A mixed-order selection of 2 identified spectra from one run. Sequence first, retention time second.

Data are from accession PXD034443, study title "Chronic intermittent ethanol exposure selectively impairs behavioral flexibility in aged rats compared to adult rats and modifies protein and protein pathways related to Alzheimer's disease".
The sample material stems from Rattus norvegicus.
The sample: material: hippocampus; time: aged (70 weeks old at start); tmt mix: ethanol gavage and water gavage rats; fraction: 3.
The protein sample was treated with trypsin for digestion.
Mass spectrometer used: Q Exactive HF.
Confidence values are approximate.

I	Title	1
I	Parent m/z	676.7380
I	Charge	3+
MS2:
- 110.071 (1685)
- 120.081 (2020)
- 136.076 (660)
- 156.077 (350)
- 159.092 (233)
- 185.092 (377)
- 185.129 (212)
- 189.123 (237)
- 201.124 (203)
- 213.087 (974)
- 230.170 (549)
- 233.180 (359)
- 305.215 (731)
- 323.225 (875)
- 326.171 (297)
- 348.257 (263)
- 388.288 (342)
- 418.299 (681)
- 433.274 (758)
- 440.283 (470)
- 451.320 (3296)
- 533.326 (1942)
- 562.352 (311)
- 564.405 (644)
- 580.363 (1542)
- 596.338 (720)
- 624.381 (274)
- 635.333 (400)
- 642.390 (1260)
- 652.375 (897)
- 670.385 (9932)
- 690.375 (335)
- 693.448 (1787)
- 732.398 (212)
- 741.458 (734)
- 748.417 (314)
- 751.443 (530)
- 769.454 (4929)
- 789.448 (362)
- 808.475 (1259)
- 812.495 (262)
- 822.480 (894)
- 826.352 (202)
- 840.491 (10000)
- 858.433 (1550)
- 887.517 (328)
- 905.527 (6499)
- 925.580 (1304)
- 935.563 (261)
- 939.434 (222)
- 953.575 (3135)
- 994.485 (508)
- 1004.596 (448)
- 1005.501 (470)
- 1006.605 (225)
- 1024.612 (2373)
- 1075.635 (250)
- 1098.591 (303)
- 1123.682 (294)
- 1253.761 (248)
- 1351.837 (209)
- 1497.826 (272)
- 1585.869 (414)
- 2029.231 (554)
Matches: {"(tmtpro)-LN(deam)HVAIAVPDLEK(tmtpro)": "99%"}
Ions assigned: 110.071 [imm. H], 185.092 [int. PD-CO], 185.129 [int. AI], 213.087 [int. PD], 305.215 [intact tag], 326.171 [int. PDL], 418.299 [b1], 451.320 [y1], 533.326 [b2], 562.352 [y2-H2O], 580.363 [y2], 642.390 [a3], 652.375 [b3-H2O], 670.385 [b3], 693.448 [y3], 741.458 [a4], 751.443 [b4-H2O], 769.454 [b4], 789.448 [b12^2], 808.475 [y4], 812.495 [a5], 822.480 [b5-H2O], 840.491 [b5], 887.517 [y5-H2O], 905.527 [y5], 925.580 [a6], 935.563 [b6-H2O], 953.575 [b6], 1004.596 [y6], 1006.605 [b7-H2O], 1024.612 [b7], 1075.635 [y7], 1123.682 [b8]
Retention time: 77.6 min

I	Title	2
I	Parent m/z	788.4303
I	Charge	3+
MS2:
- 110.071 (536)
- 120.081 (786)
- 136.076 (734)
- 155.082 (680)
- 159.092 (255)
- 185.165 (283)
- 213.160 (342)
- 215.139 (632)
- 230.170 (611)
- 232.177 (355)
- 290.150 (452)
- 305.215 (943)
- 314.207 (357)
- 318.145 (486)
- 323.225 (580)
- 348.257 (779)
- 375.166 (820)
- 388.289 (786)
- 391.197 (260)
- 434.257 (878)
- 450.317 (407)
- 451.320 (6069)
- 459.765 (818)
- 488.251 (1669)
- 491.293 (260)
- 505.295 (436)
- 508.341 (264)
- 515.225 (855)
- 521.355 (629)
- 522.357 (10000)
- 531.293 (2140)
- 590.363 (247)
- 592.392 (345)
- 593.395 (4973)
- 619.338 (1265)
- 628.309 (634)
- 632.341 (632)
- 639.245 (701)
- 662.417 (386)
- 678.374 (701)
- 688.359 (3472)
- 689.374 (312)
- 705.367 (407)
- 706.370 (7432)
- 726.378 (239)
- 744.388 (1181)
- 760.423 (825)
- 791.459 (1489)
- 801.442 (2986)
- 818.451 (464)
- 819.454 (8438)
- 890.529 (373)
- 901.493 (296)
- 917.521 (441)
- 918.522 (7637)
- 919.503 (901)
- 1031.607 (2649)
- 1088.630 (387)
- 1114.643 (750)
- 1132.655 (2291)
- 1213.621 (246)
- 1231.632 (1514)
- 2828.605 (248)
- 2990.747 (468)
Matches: {"(tmtpro)-EANSIVITPGYGLC(triox)AAK(tmtpro)": "90%"}
Ions assigned: 136.076 [imm. Y], 155.082 [int. PG], 185.165 [int. IV-CO], 213.160 [int. IV], 215.139 [int. IT], 305.215 [intact tag], 314.207 [int. VIT], 318.145 [int. PGY], 375.166 [int. PGYG], 391.197 [int. GYGL], 434.257 [b1], 451.320 [y1], 488.251 [int. PGYGL], 505.295 [b2], 522.357 [y2], 593.395 [y3], 619.338 [b3], 639.245 [int. PGYGLC(triox)], 678.374 [a4], 688.359 [b4-H2O], 706.370 [b4], 726.378 [y4-H2O], 744.388 [y4], 791.459 [a5], 801.442 [b5-H2O], 819.454 [b5], 890.529 [a6], 901.493 [b6-NH3], 918.522 [b6], 1031.607 [b7], 1114.643 [b8-H2O], 1132.655 [b8], 1231.632 [y9]
Retention time: 90.3 min